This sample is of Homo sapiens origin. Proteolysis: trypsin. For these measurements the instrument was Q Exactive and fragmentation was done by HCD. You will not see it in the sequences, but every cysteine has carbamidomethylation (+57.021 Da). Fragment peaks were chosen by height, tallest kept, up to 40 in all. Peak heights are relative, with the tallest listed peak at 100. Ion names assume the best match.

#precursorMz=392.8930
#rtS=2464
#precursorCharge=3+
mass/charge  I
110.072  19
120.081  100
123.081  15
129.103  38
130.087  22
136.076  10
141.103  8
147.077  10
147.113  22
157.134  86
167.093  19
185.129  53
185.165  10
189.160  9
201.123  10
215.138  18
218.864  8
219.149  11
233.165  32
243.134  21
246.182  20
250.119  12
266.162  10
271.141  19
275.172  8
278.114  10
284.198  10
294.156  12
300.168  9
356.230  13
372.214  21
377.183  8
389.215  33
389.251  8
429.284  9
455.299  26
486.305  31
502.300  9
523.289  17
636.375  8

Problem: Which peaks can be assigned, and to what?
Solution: y1 +K at 147.113, y2 +K(gg) at 389.251, y3 +P at 486.305, b2 +LE at 243.134, y1-H2O at 129.103, y1-NH3 at 130.087, y8-H2O 2+ at 523.289, a2 at 215.138, F immonium at 120.081

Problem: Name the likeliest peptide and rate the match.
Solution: LEVFTTPK(gg)K (0.98)

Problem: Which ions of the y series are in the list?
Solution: y1, y2 and y3.

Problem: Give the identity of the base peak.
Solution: The identity of the m/z 120.081 peak is F immonium: the immonium ion of phenylalanine.

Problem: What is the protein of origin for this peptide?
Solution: Protein ELYS (AHCTF1, Q8WYP5), residues 1252 to 1260.

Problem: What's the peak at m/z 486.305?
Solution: m/z 486.305 is due to y3, that is, the last 3 residues (PKK), charge 1+.